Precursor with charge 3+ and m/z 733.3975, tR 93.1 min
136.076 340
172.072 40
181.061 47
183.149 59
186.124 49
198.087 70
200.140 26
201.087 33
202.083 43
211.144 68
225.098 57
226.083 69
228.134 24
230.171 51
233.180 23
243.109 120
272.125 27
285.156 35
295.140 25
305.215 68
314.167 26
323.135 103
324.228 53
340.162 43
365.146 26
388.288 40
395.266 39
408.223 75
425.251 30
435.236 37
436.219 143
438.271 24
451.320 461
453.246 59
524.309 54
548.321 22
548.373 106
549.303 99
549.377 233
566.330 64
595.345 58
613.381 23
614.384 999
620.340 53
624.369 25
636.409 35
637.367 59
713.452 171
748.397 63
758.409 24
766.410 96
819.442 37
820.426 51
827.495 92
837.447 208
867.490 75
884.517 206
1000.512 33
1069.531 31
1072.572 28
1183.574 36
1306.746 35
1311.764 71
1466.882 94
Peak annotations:
| m/z | ion |
|---|---|
| 136.076 | imm(Y) |
| 172.072 | internal GN |
| 183.149 | internal PL-CO |
| 200.140 | internal NL-CO |
| 201.087 | internal AE |
| 202.083 | internal SN |
| 211.144 | internal PL |
| 225.098 | b2-H2O |
| 226.083 | b2-NH3 |
| 228.134 | internal NL |
| 243.109 | b2 |
| 272.125 | internal AEA |
| 285.156 | internal NLG |
| 305.215 | tag ion |
| 323.135 | b3-NH3 |
| 324.228 | internal PLL |
| 340.162 | b3 |
| 365.146 | internal YSN |
| 395.266 | internal PLLA |
| 425.251 | a4 |
| 435.236 | b4-H2O |
| 436.219 | b4-NH3 |
| 438.271 | internal NPLL |
| 451.320 | y1 |
| 453.246 | b4 |
| 524.309 | internal PLLAE |
| 548.321 | b5-H2O |
| 549.303 | b5-NH3 |
| 566.330 | b5 |
| 595.345 | internal PLLAEA |
| 614.384 | y2 |
| 620.340 | b6-NH3 |
| 637.367 | b6 |
| 713.452 | y3 |
| 748.397 | b7-H2O |
| 766.410 | b7 |
| 819.442 | b8-H2O |
| 820.426 | b8-NH3 |
| 827.495 | y4 |
| 837.447 | b8 |
| 867.490 | y5-NH3 |
| 884.517 | y5 |
| 1000.512 | b9 |
| 1069.531 | b10-H2O |
| 1183.574 | b11-H2O |
Peptide: QNPLLAEAYSNLGNVYK[TMTpro] - confident, 99%
Modifications: a TMTpro tag on K17
Precursor error: +0.1 ppm
Intensity explained: 81%
Backbone bonds with an ion: 13 of 16
Organism: Rattus norvegicus
Stretches of unproven order: Q1-N2, S10-L12

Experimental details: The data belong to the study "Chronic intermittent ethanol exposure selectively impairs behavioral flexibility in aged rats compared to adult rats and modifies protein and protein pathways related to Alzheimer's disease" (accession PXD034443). The sample derives from Rattus norvegicus. Sample details: material: hippocampus; time: young adult (8 weeks old at start); tmt mix: ethanol gavage and water gavage rats; fraction: 2. The peptides result from digestion with trypsin. The instrument used was Q Exactive HF.